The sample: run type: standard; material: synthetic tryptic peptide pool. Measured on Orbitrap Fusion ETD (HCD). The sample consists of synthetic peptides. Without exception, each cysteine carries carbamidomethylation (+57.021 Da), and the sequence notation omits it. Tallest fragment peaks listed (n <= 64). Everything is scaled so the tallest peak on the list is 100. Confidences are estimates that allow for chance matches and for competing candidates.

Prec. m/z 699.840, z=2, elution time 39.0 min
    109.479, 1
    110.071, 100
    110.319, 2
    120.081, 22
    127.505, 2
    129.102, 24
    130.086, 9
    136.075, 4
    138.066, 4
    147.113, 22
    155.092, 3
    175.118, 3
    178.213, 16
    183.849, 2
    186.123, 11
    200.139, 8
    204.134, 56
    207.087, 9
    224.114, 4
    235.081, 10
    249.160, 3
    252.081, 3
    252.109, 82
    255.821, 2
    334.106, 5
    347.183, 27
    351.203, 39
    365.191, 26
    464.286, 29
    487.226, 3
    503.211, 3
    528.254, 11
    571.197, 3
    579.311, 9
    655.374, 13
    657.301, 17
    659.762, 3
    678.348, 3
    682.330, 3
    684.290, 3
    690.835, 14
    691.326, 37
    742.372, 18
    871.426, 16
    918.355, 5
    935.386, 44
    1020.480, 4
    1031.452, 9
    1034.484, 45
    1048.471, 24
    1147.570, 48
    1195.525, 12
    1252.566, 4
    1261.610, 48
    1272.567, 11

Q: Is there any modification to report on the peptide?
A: No modification to report.

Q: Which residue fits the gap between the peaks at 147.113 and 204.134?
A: The distance between the peaks is 57.021, which fits the residue mass of glycine (G), 57.021.

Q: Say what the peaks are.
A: {"147.113": "y(1)", "204.134": "y(2)", "351.203": "y(3)", "464.286": "y(4)", "579.311": "y(5)", "742.372": "y(6)", "871.426": "y(7)", "1034.484": "y(8)", "1147.570": "y(9)", "1261.610": "y(10)", "252.109": "b(2)", "365.191": "b(3)", "528.254": "b(4)", "657.301": "b(5)", "935.386": "b(7)", "1048.471": "b(8)", "1195.525": "b(9)", "1252.566": "b(10)", "129.102": "y(1)-H2O", "130.086": "y(1)-NH3", "186.123": "y(2)-H2O", "235.081": "b(2)-NH3", "347.183": "b(3)-H2O", "918.355": "b(7)-NH3", "1031.452": "b(8)-NH3", "224.114": "a(2)", "1020.480": "a(8)", "690.835": "precursor-H2O++", "691.326": "precursor-NH3++", "571.197": "YEYD internal", "110.071": "imm H", "120.081": "imm F", "136.075": "imm Y"}

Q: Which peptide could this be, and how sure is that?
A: HNLYEYDLFGK (0.99)

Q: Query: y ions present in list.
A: y1, y2, y3, y4, y5, y6, y7, y8, y9 and y10.

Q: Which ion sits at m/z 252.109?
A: Ion b(2) is the peak at m/z 252.109: the first 2 residues (HN), charge 1+.

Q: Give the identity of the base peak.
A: Identity of m/z 110.071: imm H - the immonium ion of histidine.